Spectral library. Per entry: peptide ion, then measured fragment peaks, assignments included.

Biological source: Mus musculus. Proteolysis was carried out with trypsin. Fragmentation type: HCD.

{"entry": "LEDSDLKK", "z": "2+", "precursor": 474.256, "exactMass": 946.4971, "ions": [[102.055,184,"E immonium"],[104.053,57],[110.072,159],[114.092,23],[115.050,29],[120.081,428],[129.102,999,"y(1)-18"],[130.086,290,"y(1)-17"],[136.076,235],[139.073,67],[143.118,24],[147.113,378,"y(1)"],[155.118,24],[159.092,22],[177.102,59],[185.055,21],[185.092,41],[185.165,73],[187.071,22],[197.129,52],[201.124,74],[203.066,21],[203.103,83],[204.134,144],[215.139,406,"a(2)"],[227.066,21],[231.098,46],[234.145,55],[235.968,52],[239.149,28],[242.186,98],[243.134,130,"b(2)"],[245.077,28],[257.197,47,"y(2)-18"],[258.145,82],[260.197,23],[262.937,66],[275.208,165,"y(2)"],[276.155,62],[296.924,65],[300.083,64,"int DSD-18"],[301.130,24],[318.092,145,"int DSD"],[319.161,79],[333.176,23],[388.292,123,"y(3)"],[401.178,22],[408.708,27,"y(7)-18^2+"],[429.125,70],[430.193,21],[445.171,25],[447.136,53,"int EDSD"],[448.203,26],[462.256,52],[503.318,22,"y(4)"],[538.249,46],[555.256,21],[560.219,26,"b(5)"],[587.278,65],[590.351,86,"y(5)"],[646.320,95],[705.378,240,"y(6)"],[816.412,29,"y(7)-18"],[834.419,168,"y(7)"]]}
Chance of being right: 0.99

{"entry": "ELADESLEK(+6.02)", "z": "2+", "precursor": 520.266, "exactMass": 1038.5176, "ions": [[101.071,26],[102.056,138,"a(1)"],[110.071,35],[120.081,26],[129.066,79],[130.086,29],[135.057,33],[135.123,148,"y(1)-18"],[136.106,155,"y(1)-17"],[141.066,248],[149.045,25],[153.133,233,"y(1)"],[157.134,30],[159.076,89,"int AD-28"],[167.055,294],[168.055,63],[170.117,42],[173.128,111,"int SL-28"],[187.071,208,"int AD"],[197.129,786],[199.072,29,"int ES-18"],[201.124,106,"int SL"],[215.139,999,"a(2)"],[217.082,37,"int ES"],[225.043,33],[225.123,149,"b(2)-18"],[239.095,38],[243.134,141,"b(2)"],[245.077,107,"int DE"],[246.154,79],[260.107,31],[261.088,25],[264.165,215,"y(2)-18"],[268.165,37],[282.051,25],[282.175,246,"y(2)"],[296.160,37,"b(3)-18"],[299.062,491],[312.155,82,"int ESL-18"],[314.098,115,"int DES-18"],[316.113,30,"int ADE"],[330.165,35,"int ESL"],[332.108,141,"int DES"],[344.976,64],[345.977,121],[359.029,40],[360.029,82],[365.181,72],[367.125,23],[385.135,112],[395.259,81,"y(3)"],[403.145,91,"int ADES"],[411.187,27,"b(4)-18"],[416.039,39],[427.182,66],[464.282,24,"y(4)-18"],[482.291,296,"y(4)"],[488.232,27],[593.325,125,"y(5)-18"],[611.334,265,"y(5)"],[726.360,332,"y(6)"],[751.345,23],[779.387,23,"y(7)-18"],[797.398,396,"y(7)"]]}
Chance of being right: 0.99

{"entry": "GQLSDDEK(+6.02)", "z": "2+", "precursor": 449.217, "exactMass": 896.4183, "ions": [[101.071,144,"Q immonium"],[102.056,145,"E immonium"],[110.072,143],[115.087,95],[120.081,203],[124.040,57],[127.087,47],[129.066,421],[129.103,180],[130.087,98],[134.119,48],[135.118,57],[135.123,999,"y(1)-18"],[136.076,86],[136.107,450,"y(1)-17"],[141.066,261],[143.082,99],[147.113,97],[152.035,274],[153.133,576,"y(1)"],[154.098,47],[155.082,118],[158.093,91,"a(2)"],[159.077,86],[167.056,71],[169.053,74],[169.061,733,"b(2)-17"],[172.108,52],[173.093,67],[173.129,162,"int LS-28"],[181.061,53],[186.080,50],[186.088,916,"b(2)"],[187.072,63],[197.129,194],[201.124,153,"int LS"],[203.067,86,"int SD"],[217.082,75,"int DE-28"],[224.170,95],[237.124,58],[245.077,105,"int DE"],[246.155,165],[254.150,97],[264.165,525,"y(2)-18"],[266.218,51],[282.176,515,"y(2)"],[318.094,242,"int SDD"],[360.105,54,"int DDE"],[361.026,202],[363.023,319],[369.209,119],[379.193,58,"y(3)-18"],[397.203,275,"y(3)"],[431.179,86,"int LSDD"],[447.135,89,"int SDDE"],[479.257,73],[480.240,71],[512.230,193,"y(4)"],[581.253,49,"y(5)-18"],[599.262,660,"y(5)"],[712.347,596,"y(6)"],[718.407,83],[823.380,95,"y(7)-17"],[875.458,59]]}
Chance of being right: 0.99

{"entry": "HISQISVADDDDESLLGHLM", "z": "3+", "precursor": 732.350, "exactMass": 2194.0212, "ions": [[102.055,199,"E immonium"],[102.187,77],[104.053,97,"M immonium"],[106.320,87],[110.072,834,"H immonium"],[124.495,116],[130.086,124],[133.061,86],[134.897,195],[134.902,160],[136.076,594],[138.066,97],[141.065,90],[147.519,102],[159.076,141,"int AD-28"],[159.113,114,"int SV-28"],[167.093,193,"int GH-28"],[169.365,105],[185.056,91],[187.071,159,"int AD"],[187.108,182,"int SV"],[187.144,92],[195.088,967,"int GH"],[223.155,733,"a(2)"],[231.061,145,"int DD"],[232.037,83],[246.124,104],[246.345,79],[251.150,951,"b(2)"],[257.894,89],[263.142,120,"y(2)"],[265.119,124],[267.654,86],[275.102,90],[290.161,159],[293.113,103],[302.098,119,"int ADD"],[308.171,999,"int LGH"],[322.100,86],[324.677,563,"b(6)-18^2+"],[346.088,189,"int DDD"],[347.601,84],[400.201,372,"y(3)"],[404.145,180],[421.255,176,"int LLGH"],[422.185,177],[433.762,95],[448.229,118,"b(4)-18"],[457.223,707,"y(4)"],[461.115,109,"int DDDD"],[466.241,559,"b(4)"],[551.329,130,"a(5)"],[570.306,143,"y(5)"],[579.116,98],[579.326,499,"b(5)"],[625.020,93],[634.327,85],[648.348,681,"b(6)-18"],[666.358,110,"b(6)"],[747.412,206,"b(7)-18"],[770.423,208,"y(7)"],[1014.489,145,"y(9)"]]}
Chance of being right: 0.99